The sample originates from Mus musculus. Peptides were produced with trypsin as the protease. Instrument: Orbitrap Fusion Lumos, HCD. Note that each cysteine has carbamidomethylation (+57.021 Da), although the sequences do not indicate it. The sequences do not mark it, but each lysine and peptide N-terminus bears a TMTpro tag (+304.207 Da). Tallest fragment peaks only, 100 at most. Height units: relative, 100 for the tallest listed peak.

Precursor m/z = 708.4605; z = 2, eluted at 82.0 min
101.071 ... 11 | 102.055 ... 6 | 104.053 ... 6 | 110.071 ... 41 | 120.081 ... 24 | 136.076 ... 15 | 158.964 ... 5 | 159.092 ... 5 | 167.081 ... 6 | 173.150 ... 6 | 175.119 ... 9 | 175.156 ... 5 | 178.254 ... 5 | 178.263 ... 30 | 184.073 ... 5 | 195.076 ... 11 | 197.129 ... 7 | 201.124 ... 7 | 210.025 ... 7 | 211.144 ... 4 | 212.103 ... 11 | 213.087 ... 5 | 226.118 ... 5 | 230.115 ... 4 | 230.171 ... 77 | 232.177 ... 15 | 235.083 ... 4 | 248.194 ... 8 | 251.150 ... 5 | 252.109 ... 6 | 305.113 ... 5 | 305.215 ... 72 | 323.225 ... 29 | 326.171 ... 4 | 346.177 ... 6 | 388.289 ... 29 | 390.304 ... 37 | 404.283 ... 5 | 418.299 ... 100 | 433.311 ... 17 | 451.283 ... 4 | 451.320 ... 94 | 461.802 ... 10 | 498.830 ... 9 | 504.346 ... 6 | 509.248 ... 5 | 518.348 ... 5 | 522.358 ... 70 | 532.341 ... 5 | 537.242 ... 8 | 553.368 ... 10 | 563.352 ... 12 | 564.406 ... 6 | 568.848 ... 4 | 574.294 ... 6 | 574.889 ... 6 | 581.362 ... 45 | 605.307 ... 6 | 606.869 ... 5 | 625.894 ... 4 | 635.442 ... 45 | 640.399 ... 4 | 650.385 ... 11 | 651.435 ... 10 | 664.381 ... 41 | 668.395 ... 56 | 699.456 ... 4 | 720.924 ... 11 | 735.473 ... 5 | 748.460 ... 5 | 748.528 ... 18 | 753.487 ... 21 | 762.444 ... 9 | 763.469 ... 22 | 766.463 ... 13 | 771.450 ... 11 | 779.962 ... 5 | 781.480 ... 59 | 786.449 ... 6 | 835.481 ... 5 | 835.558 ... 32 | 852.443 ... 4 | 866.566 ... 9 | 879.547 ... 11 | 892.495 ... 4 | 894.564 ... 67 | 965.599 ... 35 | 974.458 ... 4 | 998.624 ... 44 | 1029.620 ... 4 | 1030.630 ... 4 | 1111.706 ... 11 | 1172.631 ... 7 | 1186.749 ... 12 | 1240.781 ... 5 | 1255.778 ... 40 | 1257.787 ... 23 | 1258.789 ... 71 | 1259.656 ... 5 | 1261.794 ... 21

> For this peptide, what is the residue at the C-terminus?
K, lysine.

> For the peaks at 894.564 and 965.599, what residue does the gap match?
The residue matching the gap of 71.035 is alanine (A), residue mass 71.037.

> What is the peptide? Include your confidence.
LYSLLAK [99%]

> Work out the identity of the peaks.
  136.076 immonium Y
  201.124 int. SL
  305.215 cleaved tag
  390.304 a1
  418.299 b1
  433.311 y1-H2O
  451.320 y1
  504.346 y2-H2O
  522.358 y2
  553.368 a2
  563.352 b2-H2O
  581.362 b2
  635.442 y3
  640.399 a3
  650.385 b3-H2O
  668.395 b3
  699.456 p-H2O++
  748.528 y4
  753.487 a4
  763.469 b4-H2O
  781.480 b4
  835.558 y5
  866.566 a5
  894.564 b5
  965.599 b6
  998.624 y6

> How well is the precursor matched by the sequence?
The calculated m/z comes out at 708.4595, for an error of +1.4 ppm.